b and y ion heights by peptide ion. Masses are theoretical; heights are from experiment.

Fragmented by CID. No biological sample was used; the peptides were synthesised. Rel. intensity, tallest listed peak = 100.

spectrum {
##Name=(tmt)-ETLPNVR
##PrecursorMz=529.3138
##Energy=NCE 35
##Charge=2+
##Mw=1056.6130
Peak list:
175.119[22] "y1";
274.187[4] "y2";
359.213[32] "b1";
388.230[2] "y3";
460.260[34] "b2";
485.283[25] "y4";
573.345[100] "b3";
598.367[15] "y5";
670.397[3] "b4";
699.415[48] "y6";
784.440[62] "b5";
883.509[28] "b6"
}

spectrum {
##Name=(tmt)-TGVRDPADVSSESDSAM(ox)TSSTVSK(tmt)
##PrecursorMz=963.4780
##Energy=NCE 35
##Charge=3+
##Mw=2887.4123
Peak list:
331.218[3] "b1";
376.276[9] "y1";
379.722[24] "b5²⁺";
463.308[42] "y2";
487.308[3] "b3";
521.280[91] "b8²⁺";
562.376[18] "y3";
570.814[9] "b9²⁺";
643.409[3] "b4";
663.424[18] "y4";
723.353[24] "y12²⁺";
750.456[30] "y5";
758.436[45] "b5";
765.883[6] "b13²⁺";
823.397[100] "b14²⁺";
837.488[33] "y6";
866.913[21] "b15²⁺";
902.432[3] "b16²⁺";
924.441[3] "y16²⁺";
926.526[6] "b7";
938.536[33] "y7";
1017.473[6] "y18²⁺";
1026.473[9] "b18²⁺";
1041.553[18] "b8";
1069.989[6] "b19²⁺";
1085.571[12] "y8";
1113.505[6] "b20²⁺";
1123.513[6] "y20²⁺";
1140.621[9] "b9";
1156.608[6] "y9";
1164.029[6] "b21²⁺";
1227.653[3] "b10";
1243.640[36] "y10";
1257.079[9] "b23²⁺";
1279.608[6] "y23²⁺";
1358.667[6] "y11";
1443.728[6] "b12";
1445.699[9] "y12";
1645.787[6] "b14";
1748.806[3] "y15";
1803.856[3] "b16";
1847.874[18] "y16"
}

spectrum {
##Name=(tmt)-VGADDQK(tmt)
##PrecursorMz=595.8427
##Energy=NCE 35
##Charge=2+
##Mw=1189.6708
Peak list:
329.239[17] "b1";
367.698[2] "y4²⁺";
376.276[12] "y1";
386.260[9] "b2";
403.216[1] "y5²⁺";
431.727[2] "y6²⁺";
457.297[7] "b3";
504.334[100] "y2";
572.324[59] "b4";
619.361[39] "y3";
687.351[100] "b5";
734.388[12] "y4";
805.425[4] "y5";
815.410[6] "b6";
862.447[41] "y6"
}

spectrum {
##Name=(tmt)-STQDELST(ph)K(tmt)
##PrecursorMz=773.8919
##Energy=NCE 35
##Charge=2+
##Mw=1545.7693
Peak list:
317.202[6] "b1";
376.276[88] "y1";
418.250[5] "b2";
443.728[1] "y5²⁺";
501.241[2] "y6²⁺";
546.308[23] "b3";
557.290[4] "y2";
565.271[3] "y7²⁺";
615.794[2] "y8²⁺";
644.322[8] "y3";
661.335[100] "b4";
757.406[29] "y4";
790.378[26] "b5";
886.448[16] "y5";
903.462[28] "b6";
990.494[15] "b7";
1001.475[4] "y6";
1171.508[2] "b8";
1230.582[3] "y8"
}

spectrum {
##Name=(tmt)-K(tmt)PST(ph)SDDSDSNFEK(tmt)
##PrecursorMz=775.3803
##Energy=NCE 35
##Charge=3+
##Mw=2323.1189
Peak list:
294.218[3] "b1²⁺";
342.744[1] "b2²⁺";
376.276[8] "y1";
505.318[6] "y2";
520.283[2] "b5²⁺";
577.797[11] "b6²⁺";
587.428[11] "b1";
635.310[12] "b7²⁺";
652.387[6] "y3";
678.826[7] "b8²⁺";
684.481[1] "b2";
686.807[2] "y10²⁺";
736.340[100] "b9²⁺";
766.430[11] "y4";
820.830[2] "y12²⁺";
836.877[3] "b11²⁺";
853.462[13] "y5";
869.356[3] "y13²⁺";
910.411[2] "b12²⁺";
968.489[2] "y6";
974.932[3] "b13²⁺";
1039.559[1] "b5";
1055.521[9] "y7";
1170.548[6] "y8";
1372.607[4] "y10";
1737.705[1] "y13"
}

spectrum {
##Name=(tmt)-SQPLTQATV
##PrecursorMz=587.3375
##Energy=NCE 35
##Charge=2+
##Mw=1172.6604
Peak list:
219.134[29] "y2";
290.171[14] "y3";
418.230[29] "y4";
445.261[52] "b2";
519.277[100] "y5";
542.314[5] "b3";
655.398[38] "b4";
729.414[43] "y7";
756.445[48] "b5";
884.504[48] "b6";
955.541[71] "b7"
}

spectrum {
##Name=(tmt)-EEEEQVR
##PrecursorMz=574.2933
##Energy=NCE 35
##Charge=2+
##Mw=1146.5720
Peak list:
175.119[27] "y1";
274.187[7] "y2";
359.213[39] "b1";
402.246[56] "y3";
488.255[49] "b2";
531.289[78] "y4";
617.298[83] "b3";
660.331[34] "y5";
746.341[68] "b4";
789.374[32] "y6";
874.399[100] "b5";
973.468[46] "b6"
}

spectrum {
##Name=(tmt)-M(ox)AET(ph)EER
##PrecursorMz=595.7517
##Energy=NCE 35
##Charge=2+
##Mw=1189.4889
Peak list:
175.119[13] "y1";
304.162[100] "y2";
377.206[8] "b1";
433.204[66] "y3";
448.243[4] "b2";
577.285[61] "b3";
614.218[7] "y4";
743.261[2] "y5";
758.299[5] "b4";
814.298[8] "y6";
887.342[21] "b5";
1016.385[17] "b6"
}

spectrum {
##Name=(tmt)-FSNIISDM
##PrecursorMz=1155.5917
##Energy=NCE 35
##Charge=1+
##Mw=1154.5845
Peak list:
377.239[4] "b1";
464.271[5] "b2";
578.285[34] "y5";
691.398[56] "b4";
804.482[53] "b5";
891.514[20] "b6";
1006.541[100] "b7"
}

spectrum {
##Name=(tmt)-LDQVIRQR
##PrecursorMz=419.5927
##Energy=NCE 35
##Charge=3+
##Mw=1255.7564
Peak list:
175.119[6] "y1";
230.143[2] "y3²⁺";
286.685[2] "y4²⁺";
303.178[4] "y2";
336.219[2] "y5²⁺";
343.254[4] "b1";
400.248[100] "y6²⁺";
458.281[52] "b2";
459.279[10] "y3";
477.800[7] "b6²⁺";
541.830[10] "b7²⁺";
572.363[1] "y4";
586.340[12] "b3";
685.408[6] "b4"
}

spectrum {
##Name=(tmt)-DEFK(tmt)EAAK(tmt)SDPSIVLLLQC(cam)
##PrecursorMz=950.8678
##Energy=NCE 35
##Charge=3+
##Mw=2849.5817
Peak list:
345.197[3] "b1";
420.191[1] "y3";
474.240[1] "b2";
533.275[2] "y4";
554.308[1] "b5²⁺";
621.308[1] "b3";
625.345[1] "b7²⁺";
646.359[2] "y5";
745.428[2] "y6";
803.974[6] "b8²⁺";
836.979[3] "y13²⁺";
847.490[6] "b9²⁺";
858.512[1] "y7";
872.497[1] "y14²⁺";
905.003[100] "b10²⁺";
997.046[2] "b12²⁺";
1042.597[14] "y9";
1053.588[6] "b13²⁺";
1103.122[14] "b14²⁺";
1107.609[1] "b5";
1157.623[2] "y10";
1159.664[31] "b15²⁺";
1189.182[1] "y17²⁺";
1216.206[24] "b16²⁺";
1249.683[2] "b7";
1253.703[3] "y18²⁺";
1272.748[36] "b17²⁺";
1336.778[7] "b18²⁺";
1743.988[1] "y14";
1809.000[1] "b10"
}

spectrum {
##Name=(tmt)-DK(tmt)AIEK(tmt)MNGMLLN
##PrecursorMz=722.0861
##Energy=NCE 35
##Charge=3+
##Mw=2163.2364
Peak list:
345.197[28] "b1";
351.731[6] "b2²⁺";
387.250[6] "b3²⁺";
508.313[33] "b5²⁺";
661.334[6] "y6";
686.942[11] "b6²⁺";
752.462[28] "b7²⁺";
773.492[6] "b3";
809.484[22] "b8²⁺";
837.994[28] "b9²⁺";
886.576[39] "b4";
903.515[78] "b10²⁺";
910.531[28] "y12²⁺";
960.057[100] "b11²⁺";
1015.619[6] "b5";
1016.599[78] "b12²⁺"
}